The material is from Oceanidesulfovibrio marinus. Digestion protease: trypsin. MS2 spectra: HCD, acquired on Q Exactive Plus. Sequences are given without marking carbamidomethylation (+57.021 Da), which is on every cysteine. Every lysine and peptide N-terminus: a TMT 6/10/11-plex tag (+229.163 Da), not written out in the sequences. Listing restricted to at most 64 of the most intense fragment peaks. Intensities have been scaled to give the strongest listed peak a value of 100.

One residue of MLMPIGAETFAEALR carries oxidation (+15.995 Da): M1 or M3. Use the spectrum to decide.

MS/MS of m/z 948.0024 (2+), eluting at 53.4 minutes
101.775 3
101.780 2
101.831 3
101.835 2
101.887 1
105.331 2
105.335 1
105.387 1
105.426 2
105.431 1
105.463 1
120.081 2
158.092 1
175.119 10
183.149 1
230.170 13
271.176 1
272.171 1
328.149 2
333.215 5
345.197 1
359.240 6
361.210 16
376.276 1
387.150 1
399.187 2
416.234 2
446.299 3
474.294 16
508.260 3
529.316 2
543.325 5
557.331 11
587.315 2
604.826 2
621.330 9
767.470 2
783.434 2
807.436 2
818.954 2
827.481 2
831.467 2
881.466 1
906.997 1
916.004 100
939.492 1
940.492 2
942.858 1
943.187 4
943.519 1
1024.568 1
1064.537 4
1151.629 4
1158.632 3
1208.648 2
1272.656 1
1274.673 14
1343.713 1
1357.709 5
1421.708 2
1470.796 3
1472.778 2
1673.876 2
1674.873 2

M3 accounts for b1 at 361.210, b2 at 474.294 and y13 at 1421.708, which M1 cannot do. M3 carries the modification: MLM(ox)PIGAETFAEALR.

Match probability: 0.99
Labelled peaks: 175.119 y1; 359.240 y3; 807.436 y7; 1064.537 y10; 1274.673 y12; 1421.708 y13; 361.210 b1; 474.294 b2; 621.330 b3; 831.467 b5; 158.092 y1-NH3; 271.176 y2-NH3; 1357.709 y13-CH4SO; 1470.796 y14-CH4SO; 557.331 b3-CH4SO; 767.470 b5-CH4SO; 1024.568 b8-CH4SO; 333.215 a1; 446.299 a2; 916.004 parent-CH4SO^2; 939.492 parent-NH3^2; 120.081 imm(F); 230.170 tag ion